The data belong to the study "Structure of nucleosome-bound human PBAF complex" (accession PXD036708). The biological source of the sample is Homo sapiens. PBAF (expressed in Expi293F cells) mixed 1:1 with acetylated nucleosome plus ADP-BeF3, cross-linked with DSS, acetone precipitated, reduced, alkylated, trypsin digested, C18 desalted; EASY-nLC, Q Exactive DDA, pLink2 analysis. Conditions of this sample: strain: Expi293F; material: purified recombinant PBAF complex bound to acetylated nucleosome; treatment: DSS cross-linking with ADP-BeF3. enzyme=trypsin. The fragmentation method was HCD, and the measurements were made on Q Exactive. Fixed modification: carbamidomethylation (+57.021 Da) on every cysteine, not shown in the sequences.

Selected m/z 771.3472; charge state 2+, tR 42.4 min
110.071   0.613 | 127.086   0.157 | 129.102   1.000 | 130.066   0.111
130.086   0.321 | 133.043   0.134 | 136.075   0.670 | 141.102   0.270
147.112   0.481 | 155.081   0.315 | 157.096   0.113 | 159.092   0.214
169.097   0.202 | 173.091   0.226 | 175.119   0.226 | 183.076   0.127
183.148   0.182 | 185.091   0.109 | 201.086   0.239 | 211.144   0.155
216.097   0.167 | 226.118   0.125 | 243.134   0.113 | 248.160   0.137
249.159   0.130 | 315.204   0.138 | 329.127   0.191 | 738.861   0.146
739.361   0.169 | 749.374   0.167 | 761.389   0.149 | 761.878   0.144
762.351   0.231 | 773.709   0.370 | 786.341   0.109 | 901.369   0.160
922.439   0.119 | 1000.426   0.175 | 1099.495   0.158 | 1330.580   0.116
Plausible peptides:
1) EALEMYKDDWNK	45%
Measured neutral mass: 1540.680 Da
Fragment ions:
147.112 y1 +K
1099.495 y8
201.086 b2 +EA
129.102 y1-H2O
130.086 y1-NH3
183.076 b2-H2O
173.091 a2
762.351 p-H2O++
136.075 Imm-Y
159.092 Imm-W